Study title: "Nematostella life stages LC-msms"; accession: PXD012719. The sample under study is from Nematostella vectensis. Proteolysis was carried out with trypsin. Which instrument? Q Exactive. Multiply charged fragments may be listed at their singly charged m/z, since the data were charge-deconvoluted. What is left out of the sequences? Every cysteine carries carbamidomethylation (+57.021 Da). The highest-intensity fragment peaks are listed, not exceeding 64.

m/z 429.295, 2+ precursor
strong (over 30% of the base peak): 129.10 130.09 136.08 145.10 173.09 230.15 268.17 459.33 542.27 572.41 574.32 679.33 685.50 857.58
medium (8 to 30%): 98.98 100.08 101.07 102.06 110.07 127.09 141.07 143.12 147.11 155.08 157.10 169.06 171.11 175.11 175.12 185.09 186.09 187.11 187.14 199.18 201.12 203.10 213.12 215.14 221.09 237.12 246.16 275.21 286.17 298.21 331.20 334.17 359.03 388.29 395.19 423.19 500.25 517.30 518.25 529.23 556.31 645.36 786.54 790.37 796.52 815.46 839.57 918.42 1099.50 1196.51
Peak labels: 147.11 = y1 +K | 275.21 = y2 +K | 388.29 = y3 +L | 572.41 = y5 +AL | 215.14 = b2 +TL | 286.17 = b3 +A | 129.10 = y1-H2O | 130.09 = y1-NH3 | 268.17 = b3-H2O | 187.14 = a2 | 857.58 = p
Proposed sequence: TLAALLKK (prob. 95%)
Intensity explained: 25%
Cleavages seen: 5 of 7
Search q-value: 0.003
Source protein: Armadillo repeat-containing protein 4 (NEMVEDRAFT_v1g96973, A7RXR2)
Position in protein: 100-107
Precursor neutral mass: 856.575 Da
Cleavage: one end was not made by the enzyme
Residues whose order the peaks leave open: T1-L2, A4-L5